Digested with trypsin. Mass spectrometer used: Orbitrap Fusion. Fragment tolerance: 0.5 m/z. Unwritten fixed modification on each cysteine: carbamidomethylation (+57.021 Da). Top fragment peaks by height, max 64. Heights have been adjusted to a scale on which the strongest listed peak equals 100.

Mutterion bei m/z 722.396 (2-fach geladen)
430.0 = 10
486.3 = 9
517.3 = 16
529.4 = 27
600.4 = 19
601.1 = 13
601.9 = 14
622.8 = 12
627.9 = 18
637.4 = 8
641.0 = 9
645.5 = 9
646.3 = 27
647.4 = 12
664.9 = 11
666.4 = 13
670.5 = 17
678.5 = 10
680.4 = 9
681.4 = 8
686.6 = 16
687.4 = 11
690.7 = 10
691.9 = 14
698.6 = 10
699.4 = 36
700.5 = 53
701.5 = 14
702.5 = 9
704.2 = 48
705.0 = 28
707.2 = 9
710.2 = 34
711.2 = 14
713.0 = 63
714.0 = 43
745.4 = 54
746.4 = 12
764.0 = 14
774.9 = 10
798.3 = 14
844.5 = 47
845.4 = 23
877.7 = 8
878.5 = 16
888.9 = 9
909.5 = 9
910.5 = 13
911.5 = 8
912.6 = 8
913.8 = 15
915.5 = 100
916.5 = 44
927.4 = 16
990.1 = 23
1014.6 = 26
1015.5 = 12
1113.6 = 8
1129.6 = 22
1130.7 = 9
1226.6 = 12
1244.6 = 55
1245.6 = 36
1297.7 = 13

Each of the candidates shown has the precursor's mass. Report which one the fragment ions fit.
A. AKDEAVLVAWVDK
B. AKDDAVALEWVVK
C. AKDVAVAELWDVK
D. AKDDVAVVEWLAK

The peptide is AKDDVAVVEWLAK (D).

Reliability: high
Marked peaks: y8 at 915.5; p-H2O 2+ at 713.0; y11 at 1244.6; y6 at 745.4; y7 at 844.5; y8 isotope at 916.5; y11 isotope at 1245.6; b7 at 699.4; y5 at 646.3; b5 at 529.4; y9 at 1014.6; y7 isotope at 845.4; y10 at 1129.6; b9 at 927.4; y4 at 517.3; b9-NH3 at 910.5; b12 at 1297.7; y9 isotope at 1015.5; y11 2+ at 622.8; y6 isotope at 746.4; b11 at 1226.6; y5 isotope at 647.4; b9-H2O at 909.5; y10 isotope at 1130.7; b9-NH3 isotope at 911.5; b10 at 1113.6